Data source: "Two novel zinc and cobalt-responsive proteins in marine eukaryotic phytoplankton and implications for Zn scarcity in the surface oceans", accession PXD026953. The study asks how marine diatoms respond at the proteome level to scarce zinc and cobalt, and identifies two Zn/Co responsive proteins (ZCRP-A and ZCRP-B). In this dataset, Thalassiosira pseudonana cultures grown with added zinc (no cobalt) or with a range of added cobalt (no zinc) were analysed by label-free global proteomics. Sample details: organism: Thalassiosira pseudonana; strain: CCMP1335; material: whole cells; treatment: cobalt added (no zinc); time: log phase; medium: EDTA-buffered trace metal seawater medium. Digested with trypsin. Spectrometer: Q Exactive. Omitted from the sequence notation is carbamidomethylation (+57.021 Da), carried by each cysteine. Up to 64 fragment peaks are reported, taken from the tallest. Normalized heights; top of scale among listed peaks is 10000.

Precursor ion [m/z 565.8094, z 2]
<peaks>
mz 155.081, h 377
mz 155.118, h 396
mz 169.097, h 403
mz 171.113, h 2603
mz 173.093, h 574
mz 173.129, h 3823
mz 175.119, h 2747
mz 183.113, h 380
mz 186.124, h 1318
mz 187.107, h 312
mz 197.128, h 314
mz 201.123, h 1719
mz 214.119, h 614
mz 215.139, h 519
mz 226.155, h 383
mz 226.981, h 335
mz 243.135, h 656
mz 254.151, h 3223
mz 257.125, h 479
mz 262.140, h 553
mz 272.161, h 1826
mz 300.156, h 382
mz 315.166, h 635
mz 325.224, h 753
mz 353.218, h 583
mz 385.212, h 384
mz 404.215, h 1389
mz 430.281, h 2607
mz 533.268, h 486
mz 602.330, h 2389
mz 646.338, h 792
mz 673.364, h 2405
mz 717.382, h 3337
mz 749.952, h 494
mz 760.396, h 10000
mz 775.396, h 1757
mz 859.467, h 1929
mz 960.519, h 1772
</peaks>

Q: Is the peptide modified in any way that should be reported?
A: No, none.

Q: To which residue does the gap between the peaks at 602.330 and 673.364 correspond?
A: Here the gap is 71.034, a match for alanine (A) with its residue mass of 71.037.

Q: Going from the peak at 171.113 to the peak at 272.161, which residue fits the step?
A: Gap 101.048: threonine (T), residue mass 101.048.

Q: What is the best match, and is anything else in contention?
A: VATVSAGDALAR
Match confidence: very strong, 99%

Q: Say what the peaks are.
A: 760.396: y8; 173.129: TV-CO internal; 254.151: b3-H2O; 175.119: y1; 430.281: y4; 171.113: b2; 673.364: y7; 602.330: y6; 859.467: y9; 272.161: b3; 960.519: y10; 201.123: TV internal; 315.166: VSAG internal; 353.218: b4-H2O; 173.093: AT internal; 169.097: VS-H2O internal; 300.156: DAL internal; 183.113: TV-H2O internal; 155.081: AT-H2O internal; 187.107: VS internal